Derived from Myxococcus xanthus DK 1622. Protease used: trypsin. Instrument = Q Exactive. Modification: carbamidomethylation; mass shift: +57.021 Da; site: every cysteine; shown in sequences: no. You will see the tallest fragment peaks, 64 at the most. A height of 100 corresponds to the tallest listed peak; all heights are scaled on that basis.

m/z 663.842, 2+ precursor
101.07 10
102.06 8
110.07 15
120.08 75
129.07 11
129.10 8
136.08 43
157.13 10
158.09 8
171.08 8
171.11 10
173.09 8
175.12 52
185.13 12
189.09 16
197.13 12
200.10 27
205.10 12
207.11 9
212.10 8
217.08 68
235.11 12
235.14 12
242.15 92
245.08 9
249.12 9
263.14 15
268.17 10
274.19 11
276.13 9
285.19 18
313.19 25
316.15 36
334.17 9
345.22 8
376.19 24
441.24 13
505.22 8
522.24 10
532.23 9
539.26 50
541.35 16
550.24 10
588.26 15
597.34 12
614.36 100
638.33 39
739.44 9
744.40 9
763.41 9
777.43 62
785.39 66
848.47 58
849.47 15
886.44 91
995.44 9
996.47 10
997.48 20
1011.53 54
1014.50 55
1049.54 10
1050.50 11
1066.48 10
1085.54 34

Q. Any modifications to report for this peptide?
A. No modifications to list.

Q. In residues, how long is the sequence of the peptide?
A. Its length is 12 residues.

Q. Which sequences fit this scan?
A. TDVYAYPASALR (confidence 90%)

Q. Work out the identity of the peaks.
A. 136.08 [imm Y], 158.09 [y1-NH3], 175.12 [y1], 189.09 [a2], 217.08 [b2], 316.15 [b3], 334.17 [int. VYA], 597.34 [y6-NH3], 614.36 [y6], 777.43 [y7], 1011.53 [y9]